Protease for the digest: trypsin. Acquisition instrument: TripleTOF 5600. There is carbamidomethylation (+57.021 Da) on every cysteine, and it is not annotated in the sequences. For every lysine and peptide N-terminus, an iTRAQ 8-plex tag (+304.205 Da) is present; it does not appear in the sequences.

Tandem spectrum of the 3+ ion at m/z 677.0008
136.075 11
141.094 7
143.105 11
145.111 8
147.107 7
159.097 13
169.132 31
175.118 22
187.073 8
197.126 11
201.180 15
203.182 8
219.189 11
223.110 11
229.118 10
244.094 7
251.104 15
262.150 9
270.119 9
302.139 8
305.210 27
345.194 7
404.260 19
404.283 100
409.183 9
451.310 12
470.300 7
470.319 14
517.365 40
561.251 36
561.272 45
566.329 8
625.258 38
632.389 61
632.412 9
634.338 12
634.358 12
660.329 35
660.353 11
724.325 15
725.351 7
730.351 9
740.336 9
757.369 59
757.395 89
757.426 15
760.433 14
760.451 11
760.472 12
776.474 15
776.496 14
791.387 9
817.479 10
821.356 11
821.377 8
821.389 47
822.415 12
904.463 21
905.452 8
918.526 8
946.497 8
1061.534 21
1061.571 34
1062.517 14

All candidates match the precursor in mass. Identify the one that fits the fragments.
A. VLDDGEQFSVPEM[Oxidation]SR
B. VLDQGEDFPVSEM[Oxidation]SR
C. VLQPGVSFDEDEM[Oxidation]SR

The answer is B. Matched b and y ions: 8 for A, 13 for B and 5 for C.

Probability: 0.99
Assignments: 404.283 is b1; 632.389 is b3; 517.365 is b2; 625.258 is y5; 660.329 is y6-CH4SO; 305.210 is intact tag; 175.118 is y1; 1061.534 is b7; 724.325 is y6; 760.451 is b4; 817.479 is b5; 409.183 is y3; 262.150 is y2; 946.497 is b6; 821.377 is y7